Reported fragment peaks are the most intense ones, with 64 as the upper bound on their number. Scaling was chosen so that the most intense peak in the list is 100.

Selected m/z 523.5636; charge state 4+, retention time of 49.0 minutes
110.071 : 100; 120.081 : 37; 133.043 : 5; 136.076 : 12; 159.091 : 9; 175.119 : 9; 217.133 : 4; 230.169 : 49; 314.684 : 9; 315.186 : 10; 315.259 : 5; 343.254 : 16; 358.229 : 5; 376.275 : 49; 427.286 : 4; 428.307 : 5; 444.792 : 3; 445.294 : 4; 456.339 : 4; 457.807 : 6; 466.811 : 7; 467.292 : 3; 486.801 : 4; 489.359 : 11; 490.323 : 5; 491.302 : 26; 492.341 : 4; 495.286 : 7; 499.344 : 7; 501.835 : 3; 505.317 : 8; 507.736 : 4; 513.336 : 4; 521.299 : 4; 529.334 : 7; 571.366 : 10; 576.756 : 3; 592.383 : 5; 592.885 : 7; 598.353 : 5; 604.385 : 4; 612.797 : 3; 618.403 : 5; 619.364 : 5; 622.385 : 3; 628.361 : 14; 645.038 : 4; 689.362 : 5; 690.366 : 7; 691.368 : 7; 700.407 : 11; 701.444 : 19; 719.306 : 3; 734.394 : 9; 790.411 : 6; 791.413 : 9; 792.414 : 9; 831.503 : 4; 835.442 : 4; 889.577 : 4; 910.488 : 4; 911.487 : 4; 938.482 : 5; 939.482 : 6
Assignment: [TMT6plex]-VVLGDRGDYRLEIK[TMT6plex]
ID confidence: 90%
Alternative assignments: none
Mods: a TMT 6/10/11-plex tag on the N-terminus and a TMT 6/10/11-plex tag on K14 | Elemental formula: C88[13C]8H161N23[15N]2O26 | Monoisotopic mass: 2090.2254 Da | Mass error: -0.0 ppm | Matched intensity: 21% | Protein match: Myosin-binding protein C, fast-type (Mybpc2, Q5XKE0) | Residues: 122-135 | Taxon: Mus musculus | Order not fixed by the main ion series: V1-V2, L3-D8, Y9-L11
Fragment matches: 376.275: y1, 230.169: whole tag, 136.076: immonium Y, 489.359: y2, 428.307: b2, 618.403: y3, 521.299: b8++

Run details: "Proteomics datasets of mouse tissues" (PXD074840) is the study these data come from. Sampled organism(s): Mus musculus. The sample: strain: C57BL/6N; sex: male and female mixed in TMT set. Protein digestion was performed with trypsin. Instrument: Orbitrap Exploris 240; fragmentation: HCD.